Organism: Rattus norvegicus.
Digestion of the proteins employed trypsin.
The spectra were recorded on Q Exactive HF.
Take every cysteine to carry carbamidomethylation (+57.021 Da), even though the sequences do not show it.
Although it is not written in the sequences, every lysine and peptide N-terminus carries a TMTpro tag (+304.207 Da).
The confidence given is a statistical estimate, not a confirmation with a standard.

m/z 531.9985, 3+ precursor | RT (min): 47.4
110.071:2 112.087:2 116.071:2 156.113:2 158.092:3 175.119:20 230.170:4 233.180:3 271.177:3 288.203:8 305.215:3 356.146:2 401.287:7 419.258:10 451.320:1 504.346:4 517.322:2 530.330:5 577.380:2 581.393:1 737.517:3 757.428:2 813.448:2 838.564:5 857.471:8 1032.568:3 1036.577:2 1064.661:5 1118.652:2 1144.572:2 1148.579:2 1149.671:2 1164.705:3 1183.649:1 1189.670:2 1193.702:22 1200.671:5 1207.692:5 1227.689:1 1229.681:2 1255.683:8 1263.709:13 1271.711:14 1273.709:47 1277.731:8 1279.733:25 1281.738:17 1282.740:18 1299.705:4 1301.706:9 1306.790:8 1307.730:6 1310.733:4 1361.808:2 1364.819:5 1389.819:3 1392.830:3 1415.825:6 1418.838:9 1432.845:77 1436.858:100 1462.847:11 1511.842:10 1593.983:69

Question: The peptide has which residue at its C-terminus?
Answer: R = arginine.

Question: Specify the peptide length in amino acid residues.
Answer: Its length is 8 residues.

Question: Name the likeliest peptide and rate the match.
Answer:
1. KTPEELLR (0.99)

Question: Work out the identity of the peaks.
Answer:
- 175.119: y1
- 288.203: y2
- 401.287: y3
- 530.330: y4
- 857.471: y7
- 737.517: b1
- 838.564: b2
- 1064.661: b4
- 1193.702: b5
- 1306.790: b6
- 158.092: y1-17
- 271.177: y2-17
- 1593.983: p
- 112.087: imm(R-17)
- 305.215: tag ion

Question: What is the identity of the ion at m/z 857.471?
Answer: That's y7 at m/z 857.471, in other words the last 7 residues (TPEELLR), charge 1+.